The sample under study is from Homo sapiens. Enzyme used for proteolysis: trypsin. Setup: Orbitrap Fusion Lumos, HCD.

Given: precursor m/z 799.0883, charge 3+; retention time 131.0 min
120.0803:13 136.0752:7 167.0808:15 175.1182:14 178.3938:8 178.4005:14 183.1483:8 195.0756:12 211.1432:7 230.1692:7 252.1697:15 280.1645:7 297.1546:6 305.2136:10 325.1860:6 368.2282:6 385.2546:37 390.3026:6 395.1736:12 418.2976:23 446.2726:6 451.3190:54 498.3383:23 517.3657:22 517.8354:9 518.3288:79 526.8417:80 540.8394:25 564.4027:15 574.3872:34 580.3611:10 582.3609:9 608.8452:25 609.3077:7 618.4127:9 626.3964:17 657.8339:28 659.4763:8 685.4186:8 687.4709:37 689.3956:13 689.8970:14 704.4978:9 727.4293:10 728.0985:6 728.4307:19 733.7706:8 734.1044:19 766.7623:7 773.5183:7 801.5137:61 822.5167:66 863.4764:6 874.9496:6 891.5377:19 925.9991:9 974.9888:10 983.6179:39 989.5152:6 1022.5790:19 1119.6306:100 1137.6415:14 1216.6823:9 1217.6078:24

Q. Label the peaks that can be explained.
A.
y1+ 175.12
y3+ 385.25
y4+ 498.34
y5+ 626.40
y7+ 822.52
y8+ 989.52
y10+ 1217.61
y10++ 609.31
y11++ 657.83
b1+ 418.30
b2+ 517.37
b3+ 574.39
b4+ 687.47
b5+ 801.51
y3-NH3+ 368.23
y8-H3PO4+ 891.54
y8-H3PO4++ 446.27
y9-H3PO4+ 1022.58
y10-H3PO4+ 1119.63
y11-H3PO4+ 1216.68
y11-H3PO4++ 608.85
b7-H3PO4+ 983.62
a1+ 390.30
a4+ 659.48
a5+ 773.52
int LP-CO 183.15
int LP 211.14
int PVQ 325.19
intact tag 305.21

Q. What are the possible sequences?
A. (+304.21)-LVGLNLS(+79.97)PPMS(+79.97)PVQLPLR (very strong, 99%)